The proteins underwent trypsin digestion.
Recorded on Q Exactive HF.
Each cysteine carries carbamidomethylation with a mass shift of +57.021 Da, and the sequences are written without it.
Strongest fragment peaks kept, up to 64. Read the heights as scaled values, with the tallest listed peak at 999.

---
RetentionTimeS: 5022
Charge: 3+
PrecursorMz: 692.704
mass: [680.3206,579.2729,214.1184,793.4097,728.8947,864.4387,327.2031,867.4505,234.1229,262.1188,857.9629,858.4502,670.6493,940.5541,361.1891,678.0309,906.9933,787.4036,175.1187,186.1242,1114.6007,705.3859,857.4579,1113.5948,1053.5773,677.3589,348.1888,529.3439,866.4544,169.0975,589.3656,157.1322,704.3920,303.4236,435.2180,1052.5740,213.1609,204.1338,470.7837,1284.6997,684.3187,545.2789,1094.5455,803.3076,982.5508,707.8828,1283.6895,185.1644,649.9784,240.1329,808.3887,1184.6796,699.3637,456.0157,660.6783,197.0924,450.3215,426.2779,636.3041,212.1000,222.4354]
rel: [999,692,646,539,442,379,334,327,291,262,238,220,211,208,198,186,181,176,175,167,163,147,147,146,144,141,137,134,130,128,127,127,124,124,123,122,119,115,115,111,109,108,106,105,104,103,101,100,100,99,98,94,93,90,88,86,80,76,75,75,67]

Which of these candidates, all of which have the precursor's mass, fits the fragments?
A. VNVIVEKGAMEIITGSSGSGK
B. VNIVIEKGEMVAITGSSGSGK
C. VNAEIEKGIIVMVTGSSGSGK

Answer: B (VNIVIEKGEMVAITGSSGSGK). Totals of matched b and y ions: 9 for A, 14 for B and 6 for C.

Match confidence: very high
Ions assigned: int IV-CO (185.1644), a2 (186.1242), b2-NH3 (197.0924), y2 (204.1338), int IV (213.1609), b2 (214.1184), b3 (327.2031), y4 (348.1888), b4 (426.2779), y5 (435.2180), y7 (579.2729), y8 (680.3206), y9 (793.4097), y10 (864.4387), y18-H2O²⁺ (866.4544), b9 (982.5508), y12 (1094.5455), b10 (1113.5948), b10 M+1 (1114.6007), b12 (1283.6895), b12 M+1 (1284.6997)